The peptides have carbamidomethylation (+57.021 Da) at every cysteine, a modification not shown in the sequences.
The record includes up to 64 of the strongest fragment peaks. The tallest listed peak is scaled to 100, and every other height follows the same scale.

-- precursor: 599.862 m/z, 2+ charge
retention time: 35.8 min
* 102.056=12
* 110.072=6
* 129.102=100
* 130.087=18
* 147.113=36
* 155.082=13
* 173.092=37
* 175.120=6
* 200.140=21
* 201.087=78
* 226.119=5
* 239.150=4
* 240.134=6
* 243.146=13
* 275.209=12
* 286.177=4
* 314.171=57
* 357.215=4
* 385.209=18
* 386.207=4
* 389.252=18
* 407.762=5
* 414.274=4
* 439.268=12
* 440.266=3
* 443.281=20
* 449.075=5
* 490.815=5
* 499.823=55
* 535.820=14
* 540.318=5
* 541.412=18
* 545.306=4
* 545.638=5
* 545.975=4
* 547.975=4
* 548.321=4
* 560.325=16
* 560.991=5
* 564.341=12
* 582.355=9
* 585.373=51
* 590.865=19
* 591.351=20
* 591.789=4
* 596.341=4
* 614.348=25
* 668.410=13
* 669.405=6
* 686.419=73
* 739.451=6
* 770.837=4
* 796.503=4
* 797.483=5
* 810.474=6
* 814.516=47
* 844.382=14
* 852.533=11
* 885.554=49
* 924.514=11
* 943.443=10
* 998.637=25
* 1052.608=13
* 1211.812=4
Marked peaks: 102.056 -> imm(E); 129.102 -> y1-H2O; 130.087 -> y1-NH3; 147.113 -> y1; 173.092 -> a2; 200.140 -> internal AK; 201.087 -> b2; 243.146 -> internal NK; 275.209 -> y2; 286.177 -> a3; 314.171 -> b3; 357.215 -> a4; 385.209 -> b4; 389.252 -> y3; 407.762 -> y7^2; 414.274 -> internal LAKT; 439.268 -> internal PVNK; 443.281 -> y8^2; 490.815 -> y9-H2O^2; 499.823 -> y9^2; 564.341 -> y10^2; 585.373 -> y5; 591.351 -> p-NH3^2; 596.341 -> b6-H2O; 614.348 -> b6; 668.410 -> y6-H2O; 686.419 -> y6; 796.503 -> y7-H2O; 797.483 -> y7-NH3; 810.474 -> b8; 814.516 -> y7; 885.554 -> y8; 924.514 -> b9; 998.637 -> y9; 1052.608 -> b10
Call: AELAKTPVNKK (prob. 0.99)
Formula: C53H95N15O16 | Explained intensity: 80% | Cleavages seen: 9 of 10 | From protein: DNA-dependent protein kinase catalytic subunit (PRKDC, P78527) | Species: Homo sapiens | Observed mass: 1197.709 Da | Order taken from the database: P7-V8

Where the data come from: Sample origin: Homo sapiens. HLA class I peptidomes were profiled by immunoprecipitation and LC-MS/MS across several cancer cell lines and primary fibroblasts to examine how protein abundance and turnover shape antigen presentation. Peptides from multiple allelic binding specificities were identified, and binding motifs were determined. Conditions of this sample: strain: HCC1143; material: cells; extract: HLA class I bound peptides (immunoprecipitation); method: Q Exactive. For these spectra the fragmentation method was HCD.